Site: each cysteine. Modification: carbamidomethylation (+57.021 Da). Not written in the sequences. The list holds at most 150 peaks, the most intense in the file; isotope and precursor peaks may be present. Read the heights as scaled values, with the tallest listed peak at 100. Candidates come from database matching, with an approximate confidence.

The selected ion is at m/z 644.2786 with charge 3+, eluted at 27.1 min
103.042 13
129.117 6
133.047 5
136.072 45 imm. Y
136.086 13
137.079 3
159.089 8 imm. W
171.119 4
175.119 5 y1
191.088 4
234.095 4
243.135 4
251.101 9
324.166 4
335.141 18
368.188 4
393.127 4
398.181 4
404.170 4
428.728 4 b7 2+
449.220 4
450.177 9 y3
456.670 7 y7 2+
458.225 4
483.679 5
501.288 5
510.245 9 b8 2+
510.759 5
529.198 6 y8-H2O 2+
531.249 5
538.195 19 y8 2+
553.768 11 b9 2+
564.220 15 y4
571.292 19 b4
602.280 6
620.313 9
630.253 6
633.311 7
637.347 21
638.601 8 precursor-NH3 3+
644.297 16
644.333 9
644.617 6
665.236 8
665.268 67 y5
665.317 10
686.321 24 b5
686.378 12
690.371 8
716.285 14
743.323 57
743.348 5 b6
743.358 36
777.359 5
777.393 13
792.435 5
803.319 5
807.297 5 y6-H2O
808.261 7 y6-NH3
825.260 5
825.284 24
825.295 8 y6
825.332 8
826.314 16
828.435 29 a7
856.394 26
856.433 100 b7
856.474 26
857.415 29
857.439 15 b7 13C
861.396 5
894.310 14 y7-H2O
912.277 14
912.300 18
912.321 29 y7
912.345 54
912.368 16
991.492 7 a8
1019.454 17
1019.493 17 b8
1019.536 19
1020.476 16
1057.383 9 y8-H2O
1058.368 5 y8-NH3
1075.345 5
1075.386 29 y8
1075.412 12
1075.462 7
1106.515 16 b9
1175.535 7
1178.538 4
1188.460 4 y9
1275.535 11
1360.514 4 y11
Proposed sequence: RDWIDGLYSCTNDCR [0.99]
Modifications: only the fixed ones
Formula: C79H119N25O28S2
Theoretical neutral mass: 1929.8098 Da
Precursor error: +2.2 ppm
Intensity explained: 43%
Bonds covered: 10 of 14
Precursor neutral mass: 1929.814 Da

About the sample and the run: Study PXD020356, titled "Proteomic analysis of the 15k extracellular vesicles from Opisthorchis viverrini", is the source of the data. Taxonomy: Opisthorchis viverrini. Recorded for this sample: material: extracellular vesicles pelleting at 15,000 g (microvesicles); extract: EV cargo (luminal) proteins. The proteins underwent trypsin digestion. What were the spectra measured on? TripleTOF 6600.